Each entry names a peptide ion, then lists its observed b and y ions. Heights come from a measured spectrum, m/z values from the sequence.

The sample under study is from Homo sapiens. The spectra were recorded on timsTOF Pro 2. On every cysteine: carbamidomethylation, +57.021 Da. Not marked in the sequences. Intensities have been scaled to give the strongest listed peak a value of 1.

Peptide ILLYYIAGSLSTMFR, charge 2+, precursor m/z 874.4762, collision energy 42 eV
227.175;0.52 <b2>
340.259;0.64 <b3>
503.323;0.85 <b4>
554.276;0.51 <y4>
641.308;0.65 <y5>
666.386;0.78 <b5>
754.392;0.43 <y6>
779.470;0.42 <b6>
841.424;0.23 <y7>
850.507;0.32 <b7>
898.445;0.66 <y8>
907.529;0.28 <b8>
969.482;1.00 <y9>
1082.566;0.81 <y10>
1245.630;0.23 <y11>
1408.693;0.24 <y12>

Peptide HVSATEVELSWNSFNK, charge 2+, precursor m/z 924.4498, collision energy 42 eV
237.135;0.96 <b2>
395.204;1.00 <b4>
495.256;0.56 <y4>
724.362;0.40 <b7>
853.405;0.67 <b8>
966.489;0.72 <b9>
995.495;0.42 <y8>
1453.696;0.43 <y12>

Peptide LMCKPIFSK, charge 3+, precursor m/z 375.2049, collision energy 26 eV
234.145;0.49 <y2>
360.226;0.12 <y6(2+)>
381.213;0.55 <y3>
440.241;0.50 <y7(2+)>
494.297;0.26 <y4>
533.257;0.16 <b4>
591.350;1.00 <y5>
630.310;0.51 <b5>
719.445;0.61 <y6>
879.476;0.29 <y7>

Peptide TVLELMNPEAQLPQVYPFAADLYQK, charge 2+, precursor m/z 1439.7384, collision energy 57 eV
438.235;0.92 <y3>
443.250;0.65 <b4>
551.319;0.66 <y4>
556.334;0.56 <b5>
666.346;0.59 <y5>
687.375;0.72 <b6>
737.383;0.56 <y6>
801.417;0.51 <b7>
808.420;0.30 <y7>
898.470;0.73 <b8>
1027.513;0.80 <b9>
1052.541;0.52 <y9>
1098.550;0.59 <b10>
1215.604;0.47 <y10>
1226.609;1.00 <b11>
1339.693;0.98 <b12>
1436.745;0.08 <b13>
1442.731;0.37 <y12>
1539.784;0.82 <y13>
1652.868;0.48 <y14>

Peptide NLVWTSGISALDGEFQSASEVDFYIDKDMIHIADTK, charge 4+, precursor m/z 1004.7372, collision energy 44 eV
434.225;0.32 <y4>
464.750;0.93 <y8(2+)>
513.282;0.61 <b4>
614.330;0.28 <b5>
684.367;0.24 <y6>
700.366;0.47 <y12(2+)>
701.362;0.84 <b6>
758.383;1.00 <b7>
797.452;0.35 <y7>
855.432;0.40 <y14(2+)>
912.945;0.53 <y15(2+)>
1027.001;0.56 <y17(2+)>
1149.552;0.57 <y20(2+)>
1213.581;0.58 <y21(2+)>
1257.647;0.71 <b12>
1286.641;0.32 <y11>
1287.115;0.44 <y22(2+)>
1351.636;0.31 <y23(2+)>
1380.147;0.57 <y24(2+)>

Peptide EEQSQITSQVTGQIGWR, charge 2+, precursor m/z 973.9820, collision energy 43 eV
361.198;0.30 <y2>
387.151;0.50 <b3>
418.220;1.00 <y3>
474.183;0.56 <b4>
531.304;0.44 <y4>
602.242;0.64 <b5>
659.362;0.46 <y5>
715.326;0.48 <b6>
716.384;0.62 <y6>
816.373;0.85 <b7>
817.432;0.64 <y7>
903.405;0.78 <b8>
916.500;0.25 <y8>
1031.464;0.19 <b9>
1044.558;0.32 <y9>
1130.532;0.27 <b10>
1131.591;0.32 <y10>
1231.580;0.59 <b11>
1232.638;0.32 <y11>
1345.722;0.32 <y12>
1416.660;0.12 <b13>
1529.744;0.39 <b14>
1560.813;0.31 <y14>

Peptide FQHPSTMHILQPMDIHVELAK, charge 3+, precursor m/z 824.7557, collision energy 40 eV
276.134;0.33 <b2>
299.143;0.36 <b5(2+)>
413.193;0.36 <b3>
415.187;0.28 <b7(2+)>
460.277;0.43 <y4>
483.716;0.50 <b8(2+)>
528.281;0.58 <y9(2+)>
540.258;1.00 <b9(2+)>
559.345;0.48 <y5>
576.808;0.54 <y10(2+)>
596.800;0.46 <b10(2+)>
597.278;0.33 <b5>
640.837;0.43 <y11(2+)>
660.830;0.52 <b11(2+)>
696.404;0.40 <y6>
697.379;0.41 <y12(2+)>
753.921;0.39 <y13(2+)>
809.488;0.26 <y7>
829.366;0.23 <b7>
832.390;0.51 <b14(2+)>
924.515;0.29 <y8>
957.461;0.48 <b16(2+)>
966.425;0.35 <b8>
982.011;0.42 <y17(2+)>
1006.995;0.11 <b17(2+)>
1030.537;0.60 <y18(2+)>
1055.555;0.20 <y9>
1079.509;0.27 <b9>
1099.066;0.25 <y19(2+)>
1152.608;0.70 <y10>
1163.577;0.26 <b20(2+)>
1192.593;0.30 <b10>
1280.667;0.28 <y11>
1320.652;0.34 <b11>
1393.751;0.30 <y12>

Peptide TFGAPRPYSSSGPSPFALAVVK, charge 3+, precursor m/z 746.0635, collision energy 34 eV
306.145;1.00 <b3>
422.768;0.67 <y8(2+)>
514.811;0.52 <y10(2+)>
532.762;0.56 <b10(2+)>
543.321;0.41 <y11(2+)>
576.278;0.53 <b11(2+)>
586.837;0.20 <y12(2+)>
600.408;0.39 <y6>
604.788;0.94 <b12(2+)>
630.353;0.51 <y13(2+)>
747.476;0.56 <y7>
844.529;0.18 <y8>
930.504;0.44 <y18(2+)>
931.561;0.65 <y9>
946.471;0.31 <b19(2+)>
966.023;0.24 <y19(2+)>
977.484;0.29 <b9>
994.534;0.48 <y20(2+)>
996.005;0.73 <b20(2+)>
1028.614;0.27 <y10>
1064.516;0.32 <b10>
1151.548;0.22 <b11>

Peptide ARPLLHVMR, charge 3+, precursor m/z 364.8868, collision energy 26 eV
271.647;0.53 <y4(2+)>
306.159;0.45 <y2>
325.198;0.42 <b3>
405.228;0.46 <y3>
438.282;0.26 <b4>
542.287;0.68 <y4>
551.366;0.67 <b5>
655.371;1.00 <y5>
688.425;0.17 <b6>
768.455;0.35 <y6>
865.508;0.04 <y7>